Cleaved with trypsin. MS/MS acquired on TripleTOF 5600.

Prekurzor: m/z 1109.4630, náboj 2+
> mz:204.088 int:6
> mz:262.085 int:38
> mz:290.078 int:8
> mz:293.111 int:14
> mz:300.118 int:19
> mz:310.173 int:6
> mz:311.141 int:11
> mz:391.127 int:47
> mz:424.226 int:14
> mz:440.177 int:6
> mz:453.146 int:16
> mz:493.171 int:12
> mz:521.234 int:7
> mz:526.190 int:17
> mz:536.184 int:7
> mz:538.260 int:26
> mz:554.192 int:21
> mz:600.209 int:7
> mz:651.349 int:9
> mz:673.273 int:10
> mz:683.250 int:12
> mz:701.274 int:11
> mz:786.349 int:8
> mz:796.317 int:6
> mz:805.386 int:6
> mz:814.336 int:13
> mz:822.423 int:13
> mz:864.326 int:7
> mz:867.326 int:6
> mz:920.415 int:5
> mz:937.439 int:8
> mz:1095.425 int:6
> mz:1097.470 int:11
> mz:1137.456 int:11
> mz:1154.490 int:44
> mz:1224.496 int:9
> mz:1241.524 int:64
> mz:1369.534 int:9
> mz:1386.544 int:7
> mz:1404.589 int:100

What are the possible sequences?
TC[Carbamidomethyl]EYFIYSGC[Carbamidomethyl]DGNLNNYK [99%]

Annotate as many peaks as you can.
1404.589: y12, 1241.524: y11, 391.127: b3, 1154.490: y10, 262.085: b2, 538.260: y4, 554.192: b4, 453.146: internal C[Carbamidomethyl]EY, 293.111: internal EY, 424.226: y3, 814.336: b6, 822.423: y7, 683.250: b5-H2O, 701.274: b5, 311.141: internal YF, 1097.470: y9, 1137.456: y10-NH3, 651.349: y5, 1224.496: y11-NH3, 937.439: y8, 786.349: a6, 290.078: internal C[Carbamidomethyl]E, 521.234: y4-NH3, 600.209: internal C[Carbamidomethyl]EYF, 536.184: b4-H2O, 310.173: y2, 805.386: y7-NH3, 920.415: y8-NH3

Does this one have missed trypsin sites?
No missed sites.

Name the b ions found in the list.
b2, b3, b4, b5 and b6.